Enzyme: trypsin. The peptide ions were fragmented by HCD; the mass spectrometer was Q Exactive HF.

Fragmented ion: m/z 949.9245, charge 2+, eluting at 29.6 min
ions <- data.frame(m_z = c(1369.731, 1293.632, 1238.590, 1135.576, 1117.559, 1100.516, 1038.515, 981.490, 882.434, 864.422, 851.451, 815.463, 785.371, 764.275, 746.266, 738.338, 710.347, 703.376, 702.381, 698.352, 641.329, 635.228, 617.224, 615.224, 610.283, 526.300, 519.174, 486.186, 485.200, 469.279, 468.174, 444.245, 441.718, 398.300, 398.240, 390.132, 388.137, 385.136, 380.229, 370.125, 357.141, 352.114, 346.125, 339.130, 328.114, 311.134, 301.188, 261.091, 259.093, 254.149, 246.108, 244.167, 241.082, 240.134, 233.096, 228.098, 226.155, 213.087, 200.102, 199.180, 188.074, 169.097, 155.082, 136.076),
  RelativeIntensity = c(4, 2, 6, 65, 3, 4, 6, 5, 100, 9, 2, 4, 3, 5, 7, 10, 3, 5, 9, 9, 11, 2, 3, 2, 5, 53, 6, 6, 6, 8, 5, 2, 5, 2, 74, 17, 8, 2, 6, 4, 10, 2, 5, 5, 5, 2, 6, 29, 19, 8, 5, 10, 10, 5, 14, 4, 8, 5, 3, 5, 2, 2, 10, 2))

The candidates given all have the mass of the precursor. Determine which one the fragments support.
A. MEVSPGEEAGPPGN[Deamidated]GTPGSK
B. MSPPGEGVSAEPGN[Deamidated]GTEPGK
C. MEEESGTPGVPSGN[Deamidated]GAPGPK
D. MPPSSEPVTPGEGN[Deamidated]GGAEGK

Option C, MEEESGTPGVPSGN[Deamidated]GAPGPK. Matches among the b and y ions: 1 for A, 1 for B, 18 for C and 0 for D.

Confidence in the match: very strong, 99%
Assignments: int(PG) (155.082) | int(AP) (169.097) | y2-H2O (226.155) | int(SGT-H2O) (228.098) | a2 (233.096) | int(EE-H2O) (241.082) | y2 (244.167) | int(SGT) (246.108) | int(PGV) (254.149) | int(EE) (259.093) | b2 (261.091) | y3 (301.188) | int(EES-H2O) (328.114) | int(EES) (346.125) | int(PSGN[Deamidated]) (357.141) | int(EEE-H2O) (370.125) | y4-H2O (380.229) | int(EEE) (388.137) | b3 (390.132) | y4 (398.240) | y10++ (441.718) | y5 (469.279) | int(PSGN[Deamidated]GA) (485.200) | b4 (519.174) | y6 (526.300) | y7 (641.329) | y8 (698.352) | b7-H2O (746.266) | b7 (764.275) | y9 (785.371) | y10-H2O (864.422) | y10 (882.434) | y11 (981.490) | y12 (1038.515) | y13-H2O (1117.559) | y13 (1135.576) | y15 (1293.632)